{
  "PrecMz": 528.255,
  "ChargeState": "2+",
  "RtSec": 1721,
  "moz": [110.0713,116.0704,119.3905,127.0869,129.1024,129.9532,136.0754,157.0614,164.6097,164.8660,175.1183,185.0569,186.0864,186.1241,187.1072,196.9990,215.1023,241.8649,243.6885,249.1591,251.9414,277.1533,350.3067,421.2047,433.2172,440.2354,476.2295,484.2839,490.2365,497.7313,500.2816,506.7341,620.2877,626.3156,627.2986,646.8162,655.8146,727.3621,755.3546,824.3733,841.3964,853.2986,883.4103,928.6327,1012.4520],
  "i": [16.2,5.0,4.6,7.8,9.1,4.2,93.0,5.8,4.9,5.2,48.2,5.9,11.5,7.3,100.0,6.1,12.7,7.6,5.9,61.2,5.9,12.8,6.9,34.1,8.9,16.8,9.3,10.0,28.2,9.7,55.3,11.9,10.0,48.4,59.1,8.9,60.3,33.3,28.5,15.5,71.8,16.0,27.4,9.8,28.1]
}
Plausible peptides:
- N(deam)VNTWQHR - 99%
Modified residues: deamidation on N1; Elemental formula: C45H66N16O14; Explained intensity: 38%; Bonds covered: 5 of 7; Protein's organism: Homo sapiens; Observed mass: 1054.495 Da
What each peak is: 175.1183 y1 | 440.2354 y3 | 626.3156 y4 | 727.3621 y5 | 841.3964 y6 | 421.2047 y6²⁺ | 215.1023 b2 | 824.3733 y6-NH3 | 187.1072 a2 | 110.0713 imm H

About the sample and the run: The biological material was derived from Homo sapiens. MS2 fragmentation method: HCD.